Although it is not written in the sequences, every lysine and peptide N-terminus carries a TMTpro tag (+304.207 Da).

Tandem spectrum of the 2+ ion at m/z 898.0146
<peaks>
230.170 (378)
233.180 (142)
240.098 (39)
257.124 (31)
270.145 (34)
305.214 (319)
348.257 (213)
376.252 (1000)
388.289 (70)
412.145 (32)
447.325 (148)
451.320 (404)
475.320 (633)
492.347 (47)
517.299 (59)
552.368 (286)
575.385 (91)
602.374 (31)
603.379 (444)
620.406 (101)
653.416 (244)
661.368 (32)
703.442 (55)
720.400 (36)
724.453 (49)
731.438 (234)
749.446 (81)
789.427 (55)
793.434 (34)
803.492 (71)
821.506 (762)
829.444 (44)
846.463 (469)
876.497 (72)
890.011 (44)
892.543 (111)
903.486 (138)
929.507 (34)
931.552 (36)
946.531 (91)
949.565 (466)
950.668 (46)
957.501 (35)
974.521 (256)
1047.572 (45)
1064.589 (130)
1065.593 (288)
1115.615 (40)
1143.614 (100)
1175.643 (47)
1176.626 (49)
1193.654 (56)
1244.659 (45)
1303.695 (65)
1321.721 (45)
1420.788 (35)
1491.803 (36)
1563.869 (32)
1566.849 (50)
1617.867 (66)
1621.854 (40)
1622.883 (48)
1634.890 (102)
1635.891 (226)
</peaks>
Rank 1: AVQQN[+0.9840]GAPATTK
Conf.: confident, 99%
Mods: deamidation on N5 | Error: +0.8 ppm | Intensity explained: 72% | Cleavages seen: 11 of 11 | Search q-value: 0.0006 | Protein: Very long chain fatty acid elongase 1 (Elovl1, Q9JLJ5) | Neutral mass: 1794.015 Da | Residues whose order the peaks leave open: none
Assigned peaks: 376.252: b1; 821.506: y5; 475.320: b2; 846.463: b5; 949.565: y7; 603.379: b3; 451.320: y1; 305.214: intact tag; 552.368: y2; 974.521: b7; 653.416: y3; 731.438: b4; 348.257: a1; 447.325: a2; 903.486: b6; 1064.589: y8; 892.543: y6; 575.385: a3; 946.531: a7; 803.492: y5-18; 703.442: a4; 724.453: y4; 1047.572: y8-17; 829.444: b5-17; 931.552: y7-18; 957.501: b7-17; 270.145: internal PAT; 257.124: internal QQ

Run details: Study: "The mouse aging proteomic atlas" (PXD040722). Sample species: Mus musculus. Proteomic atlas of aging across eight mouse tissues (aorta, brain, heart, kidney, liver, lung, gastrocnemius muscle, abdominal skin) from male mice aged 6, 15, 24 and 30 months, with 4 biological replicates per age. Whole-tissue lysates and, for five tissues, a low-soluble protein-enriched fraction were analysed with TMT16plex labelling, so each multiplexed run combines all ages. Cleaved with trypsin. Acquisition was done on Orbitrap Fusion Lumos.